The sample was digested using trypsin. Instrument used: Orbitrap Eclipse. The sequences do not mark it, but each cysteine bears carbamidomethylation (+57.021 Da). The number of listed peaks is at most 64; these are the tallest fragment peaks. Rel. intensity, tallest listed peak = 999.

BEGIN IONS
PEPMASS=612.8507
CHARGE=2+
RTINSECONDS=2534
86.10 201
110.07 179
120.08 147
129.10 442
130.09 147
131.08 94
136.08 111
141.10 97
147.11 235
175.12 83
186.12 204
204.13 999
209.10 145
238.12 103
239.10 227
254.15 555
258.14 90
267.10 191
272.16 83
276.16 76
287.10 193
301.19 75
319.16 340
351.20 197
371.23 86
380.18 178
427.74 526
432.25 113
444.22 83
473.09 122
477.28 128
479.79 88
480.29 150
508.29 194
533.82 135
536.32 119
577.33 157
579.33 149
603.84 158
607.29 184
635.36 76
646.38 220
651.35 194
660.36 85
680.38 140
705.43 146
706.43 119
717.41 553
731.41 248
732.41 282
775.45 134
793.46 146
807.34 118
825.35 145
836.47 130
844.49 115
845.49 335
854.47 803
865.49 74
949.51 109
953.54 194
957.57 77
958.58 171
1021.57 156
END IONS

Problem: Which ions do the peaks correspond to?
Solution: 147.11 = y1, 204.13 = y2, 319.16 = y3, 432.25 = y4, 646.38 = y6, 717.41 = y7, 854.47 = y8, 427.74 = y8²⁺, 953.54 = y9, 477.28 = y9²⁺, 533.82 = y10²⁺, 577.33 = y11²⁺, 272.16 = b3, 371.23 = b4, 508.29 = b5, 579.33 = b6, 680.38 = b7, 793.46 = b8, 1021.57 = b10, 129.10 = y1-H2O, 130.09 = y1-NH3, 186.12 = y2-H2O, 836.47 = y8-H2O, 254.15 = b3-H2O, 775.45 = b8-H2O, 131.08 = a2, 480.29 = a5, 603.84 = p-H2O²⁺, 209.10 = internal HA, 86.10 = Imm-L/I, 110.07 = Imm-H

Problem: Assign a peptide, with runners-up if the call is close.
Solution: ASLVHATLIDGK (0.99)

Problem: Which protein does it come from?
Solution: Cytochrome P450 monooxygenase 37 (KIW84_044339, A0A9D5AVA3, Pisum sativum), residues 174 to 185.